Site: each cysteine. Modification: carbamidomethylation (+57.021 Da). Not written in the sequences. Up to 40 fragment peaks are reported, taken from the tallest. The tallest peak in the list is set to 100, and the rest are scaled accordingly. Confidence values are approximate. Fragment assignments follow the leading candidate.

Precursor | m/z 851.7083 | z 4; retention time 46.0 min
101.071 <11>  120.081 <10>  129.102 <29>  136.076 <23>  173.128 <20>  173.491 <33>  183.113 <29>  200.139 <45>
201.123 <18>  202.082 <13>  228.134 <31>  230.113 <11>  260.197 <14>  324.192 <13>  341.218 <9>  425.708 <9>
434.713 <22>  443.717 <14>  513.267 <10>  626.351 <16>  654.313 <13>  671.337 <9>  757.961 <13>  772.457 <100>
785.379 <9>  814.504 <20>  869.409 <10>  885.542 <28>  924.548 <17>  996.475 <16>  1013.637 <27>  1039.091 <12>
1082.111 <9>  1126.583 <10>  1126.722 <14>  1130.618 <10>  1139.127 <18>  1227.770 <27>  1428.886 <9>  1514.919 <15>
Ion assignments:
ion	m/z
y2 +LK	260.197
y7	772.457
y8 +I	885.542
y9 +K	1013.637
y10 +I	1126.722
y11 +T	1227.770
y14 +STV	1514.919
y14^2	757.961
y15^2 +L	814.504
y17^2 +GY	924.548
y20^2 +SNN	1082.111
y21^2 +N	1139.127
b2 +QV	228.134
b3 +L	341.218
b6 +SNE	671.337
b7 +N	785.379
y1-H2O	129.102
y21-NH3^2	1130.618
b3-NH3	324.192
b6-NH3	654.313
b9-H2O	996.475
a1	101.071
a2	200.139
int LS-CO	173.128
int LS-H2O	183.113
int LS	201.123
int SN	202.082
int TQ	230.113
int PASKE	513.267
int PASKEL	626.351
Imm-Y	136.076
Possible identities:
#1 QVLSNENTQLNSNNGYLSTVTIKIPASKELK (0.99)
Formula: C147H247N41O51
Mass error: +1.4 ppm
Matched intensity: 83%
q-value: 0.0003
Protein: Complement C3 (C3, Q2UVX4)
Species: Bos taurus
Order not shown by the fragments: Q1-V2, S4-E6, T8-L10, S12-N14, G15-Y16, S18-V20, P25-E29, L30-K31

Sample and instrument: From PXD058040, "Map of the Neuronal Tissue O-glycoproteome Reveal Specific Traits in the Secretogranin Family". This one is from Homo sapiens. Sample conditions: strain: SH-SY5Y; material: conditioned culture medium (secretome); genotype: wild type; medium: serum-free RPMI. Enzymatic digestion was performed using trypsin. Peptides were fragmented with HCD and the spectra were recorded on Orbitrap Fusion.